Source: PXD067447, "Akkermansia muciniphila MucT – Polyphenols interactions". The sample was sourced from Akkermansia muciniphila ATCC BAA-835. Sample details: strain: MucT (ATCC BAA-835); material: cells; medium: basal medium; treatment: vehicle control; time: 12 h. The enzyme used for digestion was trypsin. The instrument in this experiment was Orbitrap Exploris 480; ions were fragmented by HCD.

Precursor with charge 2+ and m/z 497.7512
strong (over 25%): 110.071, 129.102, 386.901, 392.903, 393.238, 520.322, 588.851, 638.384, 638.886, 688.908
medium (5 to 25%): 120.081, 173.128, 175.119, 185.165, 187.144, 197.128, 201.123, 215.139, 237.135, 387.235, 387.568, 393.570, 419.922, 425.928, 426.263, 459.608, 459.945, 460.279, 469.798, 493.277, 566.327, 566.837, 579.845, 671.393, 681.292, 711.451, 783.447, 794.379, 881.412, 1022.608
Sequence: ISINDYNR - fairly confident, 90%
Modified residues: none
Chemical formula: C42H67N13O15
Calculated monoisotopic mass: 993.4880 Da
Mass error: -0.1 ppm
Matched intensity: 9%
Bonds covered: 4 of 7
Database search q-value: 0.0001
From protein: Excinuclease ABC C subunit domain protein (Amuc_1237, B2URH7)
Residues the ladder does not order: N4-N7
Ion assignments: [(881.412, "y7"), (173.128, "a2"), (681.292, "y5"), (175.119, "y1"), (794.379, "y6"), (201.123, "b2")]